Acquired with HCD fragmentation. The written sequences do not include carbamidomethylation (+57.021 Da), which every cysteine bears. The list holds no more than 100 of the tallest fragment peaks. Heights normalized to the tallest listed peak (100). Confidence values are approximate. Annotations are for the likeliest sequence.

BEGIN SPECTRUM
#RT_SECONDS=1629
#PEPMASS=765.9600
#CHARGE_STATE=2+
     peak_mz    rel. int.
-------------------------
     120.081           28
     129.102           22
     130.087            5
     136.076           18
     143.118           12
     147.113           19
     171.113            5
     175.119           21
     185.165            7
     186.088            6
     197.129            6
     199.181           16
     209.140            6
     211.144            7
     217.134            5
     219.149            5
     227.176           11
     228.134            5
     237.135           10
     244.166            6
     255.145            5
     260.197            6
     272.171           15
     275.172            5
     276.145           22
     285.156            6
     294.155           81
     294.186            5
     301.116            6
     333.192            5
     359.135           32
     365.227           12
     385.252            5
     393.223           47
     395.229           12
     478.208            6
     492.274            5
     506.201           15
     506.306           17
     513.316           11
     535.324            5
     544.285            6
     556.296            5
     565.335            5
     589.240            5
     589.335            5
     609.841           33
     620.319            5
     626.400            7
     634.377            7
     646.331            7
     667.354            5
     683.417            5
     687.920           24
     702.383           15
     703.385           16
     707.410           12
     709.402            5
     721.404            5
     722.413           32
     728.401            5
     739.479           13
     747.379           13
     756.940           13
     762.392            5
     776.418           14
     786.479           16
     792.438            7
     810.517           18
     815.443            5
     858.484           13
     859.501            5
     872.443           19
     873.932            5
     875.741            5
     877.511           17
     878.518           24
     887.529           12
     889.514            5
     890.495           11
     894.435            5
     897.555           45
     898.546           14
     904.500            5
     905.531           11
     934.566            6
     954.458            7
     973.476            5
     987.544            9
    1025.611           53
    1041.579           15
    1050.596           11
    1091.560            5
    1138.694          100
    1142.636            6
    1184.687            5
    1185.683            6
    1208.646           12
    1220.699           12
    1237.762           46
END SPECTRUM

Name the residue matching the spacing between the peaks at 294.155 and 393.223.
A residue mass of 99.068, that of valine (V), matches the observed gap of 99.068.

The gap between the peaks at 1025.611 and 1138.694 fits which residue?
The match is leucine or isoleucine (L/I): gap 113.083, residue mass 113.084.

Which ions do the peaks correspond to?
175.12  y1+ +R
272.17  y2+ +P
385.25  y3+ +L
513.32  y4+ +Q
626.40  y5+ +L
739.48  y6+ +L
810.52  y7+ +A
897.56  y8+ +S
1025.61  y9+ +Q
1138.69  y10+ +L
1237.76  y11+ +V
687.92  y12++ +H
294.16  b3+ +GVH
393.22  b4+ +V
506.31  b5+ +L
634.38  b6+ +Q
721.40  b7+ +S
792.44  b8+ +A
905.53  b9+ +L
255.15  y2-NH3+
276.15  b3-H2O+
703.39  b7-H2O+
129.10  a2+
365.23  a4+
756.94  prec-H2O++
199.18  internal LL-CO
209.14  internal VH-CO
211.14  internal LP
227.18  internal LL
237.14  internal VH

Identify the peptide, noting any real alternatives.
{"GVHVLQSALLQLPR": 0.99}

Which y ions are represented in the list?
y1, y2, y3, y4, y5, y6, y7, y8, y9, y10, y11 and y12.

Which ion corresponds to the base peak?
At m/z 1138.694 the ion is y10+, which denotes the last 10 residues (LQSALLQLPR), charge 1+.